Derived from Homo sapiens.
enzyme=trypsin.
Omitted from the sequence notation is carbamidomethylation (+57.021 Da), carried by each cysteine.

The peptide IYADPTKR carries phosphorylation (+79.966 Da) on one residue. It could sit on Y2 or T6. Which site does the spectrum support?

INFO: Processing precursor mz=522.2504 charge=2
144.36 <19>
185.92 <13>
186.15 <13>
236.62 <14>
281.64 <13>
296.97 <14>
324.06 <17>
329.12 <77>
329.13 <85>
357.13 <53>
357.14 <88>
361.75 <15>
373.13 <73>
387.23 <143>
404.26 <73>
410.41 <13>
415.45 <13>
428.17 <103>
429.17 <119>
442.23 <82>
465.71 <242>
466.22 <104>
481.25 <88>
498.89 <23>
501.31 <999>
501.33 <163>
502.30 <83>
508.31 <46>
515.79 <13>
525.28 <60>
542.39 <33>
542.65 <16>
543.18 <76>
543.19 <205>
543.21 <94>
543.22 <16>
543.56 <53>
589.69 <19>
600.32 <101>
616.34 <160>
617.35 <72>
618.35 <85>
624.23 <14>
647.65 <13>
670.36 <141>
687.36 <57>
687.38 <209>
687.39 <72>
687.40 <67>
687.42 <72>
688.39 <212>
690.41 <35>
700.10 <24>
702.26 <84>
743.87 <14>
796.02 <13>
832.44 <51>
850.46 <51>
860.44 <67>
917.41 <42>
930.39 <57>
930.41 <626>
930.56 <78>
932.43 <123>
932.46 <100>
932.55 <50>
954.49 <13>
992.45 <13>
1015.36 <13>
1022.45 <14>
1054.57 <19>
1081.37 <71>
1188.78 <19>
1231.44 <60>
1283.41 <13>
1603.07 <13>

Y2 bears the modification, and the peptide is IY(ph)ADPTKR. Fits Y2, not T6: y(4) at 501.31, b(4) at 543.19 and y(6) at 687.38.

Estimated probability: 0.99
Annotation: a(2) = 329.12, b(2) = 357.13, y(3)-NH3 = 387.23, y(3) = 404.26, y(7)++ = 465.71, y(4) = 501.31, b(4) = 543.19, y(5) = 616.34, y(6)-NH3 = 670.36, y(6) = 687.38, y(7) = 930.41